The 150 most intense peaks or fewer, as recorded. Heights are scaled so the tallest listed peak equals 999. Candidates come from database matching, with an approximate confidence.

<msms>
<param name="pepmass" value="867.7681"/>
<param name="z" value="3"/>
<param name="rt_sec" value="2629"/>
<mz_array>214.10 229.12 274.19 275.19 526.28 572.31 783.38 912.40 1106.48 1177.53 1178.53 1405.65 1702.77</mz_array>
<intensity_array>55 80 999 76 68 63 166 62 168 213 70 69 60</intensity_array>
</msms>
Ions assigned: y(2) at 274.19 | y(4) at 526.28 | y(7) at 783.38 | y(8) at 912.40 | y(10) at 1106.48 | y(11) at 1177.53 | y(13) at 1405.65 | b(6) at 572.31 | internal EV at 229.12 | y(2) 13C at 275.19 | y(11) 13C at 1178.53
Proposed peptides:
1. KTAAAEVETPVVEVAGHEGAEHDVR (confidence 90%)
Elemental formula: C110H177N33O40
Calculated mass: 2600.2831 Da
Precursor mass error: -0.2 ppm
Share of listed intensity explained: 95%
Cleavages seen: 8 of 24
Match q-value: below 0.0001
Order taken from the database: K1-E6, V7-V12, E13-V14, G16-H17, G19-E21, H22-D23, V24-R25

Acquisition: Sample source (organism): Microbacterium sp. LEw-1055. Sample conditions: strain: Viu22. Proteolysis was carried out with trypsin. Acquired on Q Exactive HF.